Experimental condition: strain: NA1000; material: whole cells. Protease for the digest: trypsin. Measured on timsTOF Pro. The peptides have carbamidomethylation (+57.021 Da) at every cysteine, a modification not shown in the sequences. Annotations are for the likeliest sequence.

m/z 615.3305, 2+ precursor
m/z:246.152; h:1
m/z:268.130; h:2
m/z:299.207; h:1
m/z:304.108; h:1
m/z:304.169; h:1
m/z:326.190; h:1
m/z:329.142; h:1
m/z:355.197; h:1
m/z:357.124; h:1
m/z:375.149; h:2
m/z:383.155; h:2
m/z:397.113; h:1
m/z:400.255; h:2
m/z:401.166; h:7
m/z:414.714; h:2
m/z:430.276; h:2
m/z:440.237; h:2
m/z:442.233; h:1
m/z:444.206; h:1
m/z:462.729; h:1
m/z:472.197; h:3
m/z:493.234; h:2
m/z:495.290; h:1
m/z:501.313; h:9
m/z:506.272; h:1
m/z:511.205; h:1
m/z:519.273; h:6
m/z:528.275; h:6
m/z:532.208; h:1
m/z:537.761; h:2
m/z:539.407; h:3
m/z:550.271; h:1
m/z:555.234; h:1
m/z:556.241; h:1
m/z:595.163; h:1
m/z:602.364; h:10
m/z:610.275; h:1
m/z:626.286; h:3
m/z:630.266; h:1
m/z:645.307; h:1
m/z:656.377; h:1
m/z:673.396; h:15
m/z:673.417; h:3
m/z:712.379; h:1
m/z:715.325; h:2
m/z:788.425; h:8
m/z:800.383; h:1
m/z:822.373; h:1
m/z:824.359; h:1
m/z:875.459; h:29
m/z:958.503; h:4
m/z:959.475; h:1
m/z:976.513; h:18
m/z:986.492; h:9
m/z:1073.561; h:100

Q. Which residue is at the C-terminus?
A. R, arginine.

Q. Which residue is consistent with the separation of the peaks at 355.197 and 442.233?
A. Gap of 87.036 observed, consistent with residue mass 87.032 for serine (S).

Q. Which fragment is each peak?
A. y2 (246.15); y4 (430.28); y5 (501.31); y6 (602.36); y7 (673.40); y8 (788.43); y9 (875.46); y10 (976.51); y11 (1073.56); b4 (355.20); b5 (442.23); b9 (800.38); y7-NH3 (656.38); y10-H2O (958.50); y10-NH3 (959.48); y11-H2O^2 (528.28); b7-H2O (610.28); internal TSDA (375.15); internal PTSD (401.17)

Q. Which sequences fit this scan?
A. {"GVPTSDATAALAR": 0.99}

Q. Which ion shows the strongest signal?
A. m/z 1073.561 corresponds to y11, i.e. the last 11 residues (PTSDATAALAR), charge 1+.

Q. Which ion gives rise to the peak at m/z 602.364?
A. At m/z 602.364: y6, corresponding to the last 6 residues (TAALAR), charge 1+.

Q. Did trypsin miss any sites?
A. The peptide contains none.